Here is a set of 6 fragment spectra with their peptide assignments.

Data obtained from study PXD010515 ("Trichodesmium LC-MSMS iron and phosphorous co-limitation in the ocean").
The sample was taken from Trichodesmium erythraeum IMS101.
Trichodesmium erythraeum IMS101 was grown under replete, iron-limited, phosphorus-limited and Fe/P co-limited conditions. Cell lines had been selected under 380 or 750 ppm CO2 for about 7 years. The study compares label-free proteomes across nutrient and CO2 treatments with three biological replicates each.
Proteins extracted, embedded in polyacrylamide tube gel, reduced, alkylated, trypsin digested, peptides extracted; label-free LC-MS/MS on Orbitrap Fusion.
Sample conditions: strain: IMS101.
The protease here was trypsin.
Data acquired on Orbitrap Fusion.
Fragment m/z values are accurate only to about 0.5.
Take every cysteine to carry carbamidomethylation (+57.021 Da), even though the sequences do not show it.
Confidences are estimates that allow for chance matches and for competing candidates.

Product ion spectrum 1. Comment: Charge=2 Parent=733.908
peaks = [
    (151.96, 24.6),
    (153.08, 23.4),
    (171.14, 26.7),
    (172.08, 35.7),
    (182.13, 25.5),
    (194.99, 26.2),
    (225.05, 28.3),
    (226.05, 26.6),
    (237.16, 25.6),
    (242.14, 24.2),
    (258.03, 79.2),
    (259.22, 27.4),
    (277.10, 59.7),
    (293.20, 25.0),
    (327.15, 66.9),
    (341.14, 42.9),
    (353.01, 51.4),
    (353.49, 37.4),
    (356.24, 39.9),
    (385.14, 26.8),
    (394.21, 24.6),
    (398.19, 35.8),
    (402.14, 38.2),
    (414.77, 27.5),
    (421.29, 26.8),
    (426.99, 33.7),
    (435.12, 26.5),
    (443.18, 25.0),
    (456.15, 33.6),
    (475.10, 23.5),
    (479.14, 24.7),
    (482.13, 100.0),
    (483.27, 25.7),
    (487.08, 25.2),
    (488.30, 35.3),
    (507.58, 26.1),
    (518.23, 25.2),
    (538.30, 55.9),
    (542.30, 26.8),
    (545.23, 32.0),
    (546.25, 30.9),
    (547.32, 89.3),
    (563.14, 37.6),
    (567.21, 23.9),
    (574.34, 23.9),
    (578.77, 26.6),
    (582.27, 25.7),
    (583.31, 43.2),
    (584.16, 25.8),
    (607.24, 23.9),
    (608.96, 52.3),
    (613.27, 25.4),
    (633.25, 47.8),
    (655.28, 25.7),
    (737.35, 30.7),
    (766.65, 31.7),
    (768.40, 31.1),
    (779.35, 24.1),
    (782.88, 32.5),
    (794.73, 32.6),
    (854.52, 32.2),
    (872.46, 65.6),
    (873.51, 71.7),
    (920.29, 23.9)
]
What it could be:
1. (pyro)-QLQEIAEALLEVK (prob. 90%)
PTMs: cyclisation to pyroglutamate on the N-terminus; Calculated monoisotopic mass: 1465.8028 Da; Bonds covered: 5 of 12
Ion assignments:
| m/z | ion |
|---|---|
| 482.13 | b4 |
| 872.46 | y8 |
| 353.01 | b3 |
| 488.30 | y4 |
| 225.05 | b2 |
| 483.27 | b4 isotope |
| 655.28 | y6-17 |
| 567.21 | a5 |

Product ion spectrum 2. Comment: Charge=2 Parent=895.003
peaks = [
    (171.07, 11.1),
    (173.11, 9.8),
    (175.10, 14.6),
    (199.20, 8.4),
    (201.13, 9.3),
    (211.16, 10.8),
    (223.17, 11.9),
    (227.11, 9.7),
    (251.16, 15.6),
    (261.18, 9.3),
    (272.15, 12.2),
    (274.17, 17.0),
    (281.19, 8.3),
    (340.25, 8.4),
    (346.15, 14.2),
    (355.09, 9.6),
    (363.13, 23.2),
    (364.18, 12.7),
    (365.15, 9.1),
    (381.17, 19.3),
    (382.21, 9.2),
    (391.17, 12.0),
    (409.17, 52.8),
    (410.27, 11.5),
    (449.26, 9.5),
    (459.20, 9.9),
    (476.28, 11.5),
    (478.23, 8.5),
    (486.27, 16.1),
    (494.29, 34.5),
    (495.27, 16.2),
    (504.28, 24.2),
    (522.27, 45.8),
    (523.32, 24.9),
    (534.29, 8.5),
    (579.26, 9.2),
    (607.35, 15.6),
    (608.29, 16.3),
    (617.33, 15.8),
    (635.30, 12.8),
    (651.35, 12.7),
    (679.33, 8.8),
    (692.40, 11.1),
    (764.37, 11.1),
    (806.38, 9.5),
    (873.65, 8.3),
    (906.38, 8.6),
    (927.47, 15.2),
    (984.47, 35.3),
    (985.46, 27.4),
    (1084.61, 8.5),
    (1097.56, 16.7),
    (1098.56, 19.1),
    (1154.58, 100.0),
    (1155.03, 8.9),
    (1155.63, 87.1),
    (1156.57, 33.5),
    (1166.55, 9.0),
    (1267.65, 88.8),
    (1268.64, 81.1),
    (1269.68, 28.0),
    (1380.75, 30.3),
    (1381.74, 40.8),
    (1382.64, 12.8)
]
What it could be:
1. LGTHLLGLGYLFTEVR (prob. 99%)
PTMs: none; Calculated monoisotopic mass: 1787.9934 Da; Bonds covered: 12 of 15
Ion assignments:
| m/z | ion |
|---|---|
| 1154.58 | y10 |
| 1267.65 | y11 |
| 1268.64 | y11 isotope |
| 409.17 | b4 |
| 522.27 | b5 |
| 984.47 | y8 |
| 494.29 | a5 |
| 1380.75 | y12 |
| 985.46 | y8 isotope |
| 504.28 | y4 or b5-18 |
| 381.17 | a4 |
| 274.17 | y2 |
| 1097.56 | y9 |
| 486.27 | y4-18 |
| 617.33 | b6-18 |
| 607.35 | a6 |
| 927.47 | y7 |
| 175.10 | y1 |
| 635.30 | b6 |
| 651.35 | y5 |
| 272.15 | b3 |
| 391.17 | b4-18 |
| 410.27 | b4 isotope |
| 171.07 | b2 |
| 692.40 | b7 |
| 764.37 | y6 |

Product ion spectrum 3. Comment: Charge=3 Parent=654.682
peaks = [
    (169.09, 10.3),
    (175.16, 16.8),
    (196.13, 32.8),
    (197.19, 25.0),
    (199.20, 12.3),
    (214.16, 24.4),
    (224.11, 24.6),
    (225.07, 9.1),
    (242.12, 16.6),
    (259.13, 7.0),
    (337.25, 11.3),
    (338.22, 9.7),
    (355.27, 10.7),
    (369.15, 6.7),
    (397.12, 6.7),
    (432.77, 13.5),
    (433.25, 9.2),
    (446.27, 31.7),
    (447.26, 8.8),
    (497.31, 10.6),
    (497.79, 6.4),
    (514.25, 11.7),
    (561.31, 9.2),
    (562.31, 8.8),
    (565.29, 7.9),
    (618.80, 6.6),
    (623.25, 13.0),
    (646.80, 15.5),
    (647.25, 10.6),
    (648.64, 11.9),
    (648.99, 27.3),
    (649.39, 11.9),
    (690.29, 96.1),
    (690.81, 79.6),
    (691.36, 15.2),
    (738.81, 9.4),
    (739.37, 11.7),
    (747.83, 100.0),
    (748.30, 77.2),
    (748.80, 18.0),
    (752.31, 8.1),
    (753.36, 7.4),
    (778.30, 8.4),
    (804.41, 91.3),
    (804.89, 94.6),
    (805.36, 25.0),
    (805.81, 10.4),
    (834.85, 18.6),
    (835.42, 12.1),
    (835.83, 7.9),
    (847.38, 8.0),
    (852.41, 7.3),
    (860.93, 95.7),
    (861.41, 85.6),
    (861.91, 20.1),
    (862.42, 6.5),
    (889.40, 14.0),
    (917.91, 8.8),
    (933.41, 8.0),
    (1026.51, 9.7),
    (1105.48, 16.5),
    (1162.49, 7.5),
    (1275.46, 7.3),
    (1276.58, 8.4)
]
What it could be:
1. QLIIDSGIEEFRDGITR (prob. 99%)
PTMs: none; Calculated monoisotopic mass: 1961.0218 Da; Bonds covered: 13 of 16
Ion assignments:
| m/z | ion |
|---|---|
| 747.83 | y13^2 |
| 690.29 | y12^2 |
| 860.93 | y15^2 |
| 804.89 | y14^2 |
| 446.27 | y4 |
| 648.99 | precursor-18^3 |
| 224.11 | b2-18 or y4^2 |
| 214.16 | a2 |
| 175.16 | y1 |
| 242.12 | b2 |
| 1105.48 | y9-17 |
| 646.80 | y11^2 |
| 432.77 | y7^2 |
| 623.25 | b11^2 |
| 337.25 | b3-18 |
| 355.27 | b3 |
| 497.31 | y8^2 |
| 561.31 | y5 |
| 917.91 | y16^2 |
| 447.26 | y4 isotope |
| 847.38 | y7-17 |
| 565.29 | b5-18 |
| 259.13 | y2-17 |
| 618.80 | y10^2 |

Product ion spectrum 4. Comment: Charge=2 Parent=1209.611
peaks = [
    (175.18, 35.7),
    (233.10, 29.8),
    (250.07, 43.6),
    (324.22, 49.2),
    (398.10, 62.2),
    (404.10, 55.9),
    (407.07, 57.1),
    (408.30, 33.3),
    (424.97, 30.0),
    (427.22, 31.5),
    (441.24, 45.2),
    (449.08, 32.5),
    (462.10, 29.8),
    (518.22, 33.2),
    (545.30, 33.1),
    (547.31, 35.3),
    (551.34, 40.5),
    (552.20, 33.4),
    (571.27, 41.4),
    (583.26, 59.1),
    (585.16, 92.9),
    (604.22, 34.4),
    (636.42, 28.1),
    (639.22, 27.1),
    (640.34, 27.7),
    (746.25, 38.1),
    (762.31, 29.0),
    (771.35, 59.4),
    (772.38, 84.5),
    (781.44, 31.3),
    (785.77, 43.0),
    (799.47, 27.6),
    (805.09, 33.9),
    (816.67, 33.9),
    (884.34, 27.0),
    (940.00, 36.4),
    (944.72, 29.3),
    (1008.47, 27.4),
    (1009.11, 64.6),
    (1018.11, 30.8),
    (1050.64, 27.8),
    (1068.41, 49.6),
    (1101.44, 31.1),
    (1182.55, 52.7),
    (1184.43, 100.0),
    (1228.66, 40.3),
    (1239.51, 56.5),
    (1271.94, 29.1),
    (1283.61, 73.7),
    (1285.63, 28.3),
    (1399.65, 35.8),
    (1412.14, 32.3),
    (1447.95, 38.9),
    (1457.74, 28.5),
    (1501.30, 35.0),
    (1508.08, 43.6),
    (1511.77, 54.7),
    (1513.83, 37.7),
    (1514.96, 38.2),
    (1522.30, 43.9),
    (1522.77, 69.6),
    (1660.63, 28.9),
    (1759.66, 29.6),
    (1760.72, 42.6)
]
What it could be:
1. FGMPILTFIDTPGAWPGIEAER (prob. 90%)
PTMs: none; Calculated monoisotopic mass: 2417.2090 Da; Bonds covered: 6 of 21
Ion assignments:
| m/z | ion |
|---|---|
| 1283.61 | y12 |
| 771.35 | y7 |
| 1511.77 | y14 |
| 1182.55 | y11 |
| 175.18 | y1 |
| 1759.66 | y16 |

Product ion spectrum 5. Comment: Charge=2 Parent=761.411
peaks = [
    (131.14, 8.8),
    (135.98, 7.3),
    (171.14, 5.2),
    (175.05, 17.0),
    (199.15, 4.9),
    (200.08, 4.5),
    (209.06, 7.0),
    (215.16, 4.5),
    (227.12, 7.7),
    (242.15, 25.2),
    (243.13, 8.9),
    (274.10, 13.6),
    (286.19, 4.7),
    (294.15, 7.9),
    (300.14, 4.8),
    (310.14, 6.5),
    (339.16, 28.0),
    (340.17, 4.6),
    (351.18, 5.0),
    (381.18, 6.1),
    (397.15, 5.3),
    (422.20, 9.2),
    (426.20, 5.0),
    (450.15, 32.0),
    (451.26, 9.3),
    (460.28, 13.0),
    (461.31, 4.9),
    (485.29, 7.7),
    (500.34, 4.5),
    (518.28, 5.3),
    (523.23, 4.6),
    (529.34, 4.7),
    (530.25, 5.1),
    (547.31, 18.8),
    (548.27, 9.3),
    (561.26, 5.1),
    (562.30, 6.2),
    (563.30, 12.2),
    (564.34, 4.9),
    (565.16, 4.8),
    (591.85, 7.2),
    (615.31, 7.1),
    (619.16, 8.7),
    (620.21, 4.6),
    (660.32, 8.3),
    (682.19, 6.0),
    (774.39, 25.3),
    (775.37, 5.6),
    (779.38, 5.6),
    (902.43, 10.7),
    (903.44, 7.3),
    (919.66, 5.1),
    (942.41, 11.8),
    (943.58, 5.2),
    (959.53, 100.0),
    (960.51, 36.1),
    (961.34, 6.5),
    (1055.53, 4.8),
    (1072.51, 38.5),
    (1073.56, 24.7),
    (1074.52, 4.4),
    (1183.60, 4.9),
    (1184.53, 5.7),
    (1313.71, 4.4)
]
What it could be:
1. (pyro)-QPIQLGQNLSWVR (prob. 99%)
PTMs: cyclisation to pyroglutamate on the N-terminus; Calculated monoisotopic mass: 1520.8100 Da; Bonds covered: 10 of 12
Ion assignments:
| m/z | ion |
|---|---|
| 959.53 | y8 |
| 1072.51 | y9 |
| 960.51 | y8 isotope |
| 450.15 | b4 |
| 774.39 | y6 |
| 1073.56 | y9 isotope |
| 547.31 | y4 |
| 175.05 | y1 |
| 274.10 | y2 |
| 460.28 | y3 |
| 563.30 | b5 |
| 942.41 | y8-17 |
| 902.43 | y7 |
| 451.26 | b4 isotope |
| 422.20 | a4 |
| 660.32 | y5 |
| 294.15 | a3 |
| 903.44 | y7 isotope |
| 209.06 | b2 |
| 775.37 | y6 isotope |
| 943.58 | y8-17 isotope |
| 530.25 | y4-17 |
| 1183.60 | y10-17 |
| 564.34 | b5 isotope |
| 461.31 | y3 isotope |
| 1055.53 | y9-17 |
| 1313.71 | y11 |

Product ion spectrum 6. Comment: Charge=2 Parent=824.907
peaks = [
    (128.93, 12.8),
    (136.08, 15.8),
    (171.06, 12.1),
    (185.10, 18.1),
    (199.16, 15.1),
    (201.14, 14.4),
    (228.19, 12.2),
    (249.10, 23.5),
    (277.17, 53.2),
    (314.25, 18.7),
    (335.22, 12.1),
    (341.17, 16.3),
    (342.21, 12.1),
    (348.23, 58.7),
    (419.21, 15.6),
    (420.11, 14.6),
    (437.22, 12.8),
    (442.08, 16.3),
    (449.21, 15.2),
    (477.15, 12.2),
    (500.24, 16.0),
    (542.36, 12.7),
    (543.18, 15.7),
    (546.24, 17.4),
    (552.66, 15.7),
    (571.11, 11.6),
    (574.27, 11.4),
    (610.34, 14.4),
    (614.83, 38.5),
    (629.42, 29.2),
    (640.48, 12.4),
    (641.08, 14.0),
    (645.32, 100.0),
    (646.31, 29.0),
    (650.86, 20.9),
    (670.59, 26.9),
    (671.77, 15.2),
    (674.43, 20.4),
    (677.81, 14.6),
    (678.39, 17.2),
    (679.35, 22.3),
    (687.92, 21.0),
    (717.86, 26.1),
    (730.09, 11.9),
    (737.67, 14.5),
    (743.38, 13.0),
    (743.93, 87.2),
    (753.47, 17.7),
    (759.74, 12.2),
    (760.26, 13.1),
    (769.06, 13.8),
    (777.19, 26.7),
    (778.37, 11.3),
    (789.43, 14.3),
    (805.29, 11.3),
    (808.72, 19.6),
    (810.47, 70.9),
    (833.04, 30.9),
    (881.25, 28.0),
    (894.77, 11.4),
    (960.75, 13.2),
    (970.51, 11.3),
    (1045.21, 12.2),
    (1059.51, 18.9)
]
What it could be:
1. IYAIEADLDPENTGK (prob. 99%)
PTMs: none; Calculated monoisotopic mass: 1647.7992 Da; Bonds covered: 7 of 14
Ion assignments:
| m/z | ion |
|---|---|
| 645.32 | y6 |
| 348.23 | b3 |
| 277.17 | b2 |
| 646.31 | y6 isotope |
| 249.10 | a2 |
| 1059.51 | y10 |
| 136.08 | Y immonium |
| 419.21 | y4 |
| 760.26 | y7 |
| 743.38 | y7-17 |
| 437.22 | y8^2 |
| 970.51 | y9-18 |